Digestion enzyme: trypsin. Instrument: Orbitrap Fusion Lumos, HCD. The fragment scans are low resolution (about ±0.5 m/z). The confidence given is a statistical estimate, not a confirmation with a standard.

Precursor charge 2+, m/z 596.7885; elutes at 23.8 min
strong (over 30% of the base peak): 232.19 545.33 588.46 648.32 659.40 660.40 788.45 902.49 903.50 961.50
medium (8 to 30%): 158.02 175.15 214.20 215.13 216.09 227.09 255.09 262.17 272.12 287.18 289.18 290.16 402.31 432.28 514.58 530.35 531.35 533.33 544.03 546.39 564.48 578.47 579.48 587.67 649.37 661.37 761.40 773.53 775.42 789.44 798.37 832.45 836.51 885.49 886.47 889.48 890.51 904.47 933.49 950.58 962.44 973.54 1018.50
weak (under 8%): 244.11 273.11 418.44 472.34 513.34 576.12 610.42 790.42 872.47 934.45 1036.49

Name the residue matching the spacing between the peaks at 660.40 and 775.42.
Measured gap 115.02 versus residue mass 115.03: a match to aspartate (D).

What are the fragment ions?
175.15 y(1)
214.20 y(2)-H2O
232.19 y(2)
287.18 b(2)-NH3
418.44 b(3)
432.28 y(4)
472.34 b(8)-H2O++
533.33 b(4)
545.33 y(5)
546.39 y(5) M+1
648.32 b(5)
649.37 b(5) M+1
660.40 y(6)
661.37 y(6) M+1
761.40 b(6)
775.42 y(7)
832.45 b(7)
872.47 y(8)-NH3
889.48 y(8)
890.51 y(8) M+1
933.49 a(8)
961.50 b(8)
962.44 b(8) M+1
1018.50 b(9)

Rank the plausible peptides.
FRNDDLAEGR
Assignment confidence: near certain, 99%

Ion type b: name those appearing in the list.
b3, b4, b5, b6, b7, b8 and b9.